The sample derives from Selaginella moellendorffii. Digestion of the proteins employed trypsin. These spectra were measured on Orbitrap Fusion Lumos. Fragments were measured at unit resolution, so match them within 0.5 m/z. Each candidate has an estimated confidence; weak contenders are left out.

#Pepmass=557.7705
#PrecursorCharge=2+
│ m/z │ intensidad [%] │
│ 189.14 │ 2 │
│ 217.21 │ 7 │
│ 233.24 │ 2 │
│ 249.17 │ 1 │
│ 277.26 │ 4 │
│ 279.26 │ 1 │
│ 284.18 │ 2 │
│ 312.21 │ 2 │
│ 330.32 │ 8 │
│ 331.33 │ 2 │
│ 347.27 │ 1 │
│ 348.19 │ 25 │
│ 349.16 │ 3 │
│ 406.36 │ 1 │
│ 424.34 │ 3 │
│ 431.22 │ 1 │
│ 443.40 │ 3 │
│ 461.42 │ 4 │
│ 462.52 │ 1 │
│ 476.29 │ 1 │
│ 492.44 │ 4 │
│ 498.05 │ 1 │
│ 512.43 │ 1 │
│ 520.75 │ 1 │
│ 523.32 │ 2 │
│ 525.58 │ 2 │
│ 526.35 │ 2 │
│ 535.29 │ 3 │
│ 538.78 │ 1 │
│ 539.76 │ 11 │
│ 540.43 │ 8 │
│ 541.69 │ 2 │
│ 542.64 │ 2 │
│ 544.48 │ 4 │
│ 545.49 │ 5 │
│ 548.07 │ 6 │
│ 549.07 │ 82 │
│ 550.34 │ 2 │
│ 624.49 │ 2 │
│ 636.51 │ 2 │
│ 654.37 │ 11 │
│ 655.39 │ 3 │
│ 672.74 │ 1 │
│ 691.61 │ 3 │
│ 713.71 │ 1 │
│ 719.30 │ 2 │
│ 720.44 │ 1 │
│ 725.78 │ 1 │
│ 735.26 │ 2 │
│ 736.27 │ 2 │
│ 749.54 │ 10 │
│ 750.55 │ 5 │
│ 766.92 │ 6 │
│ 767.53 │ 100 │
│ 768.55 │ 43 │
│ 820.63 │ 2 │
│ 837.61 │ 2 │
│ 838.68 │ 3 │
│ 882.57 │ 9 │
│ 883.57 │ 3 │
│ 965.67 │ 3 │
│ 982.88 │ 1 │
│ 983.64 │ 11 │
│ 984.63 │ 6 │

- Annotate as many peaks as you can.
  233.24 (y2); 348.19 (y3); 461.42 (y4); 691.61 (y6); 838.68 (y7); 277.26 (b2); 424.34 (b3); 654.37 (b5); 767.53 (b6); 882.57 (b7); 983.64 (b8); 330.32 (y3-H2O); 443.40 (y4-H2O); 544.48 (y5-H2O); 820.63 (y7-H2O); 535.29 (b4-H2O); 636.51 (b5-H2O); 749.54 (b6-H2O); 965.67 (b8-H2O); 549.07 (prec-H2O++); 462.52 (y4 13C); 655.39 (b5 13C); 750.55 (b6-H2O 13C); 768.55 (b6 13C); 883.57 (b7 13C); 984.63 (b8 13C)

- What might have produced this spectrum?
  - FEFETIDTI | 99%

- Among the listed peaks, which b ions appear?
  b2, b3, b5, b6, b7 and b8.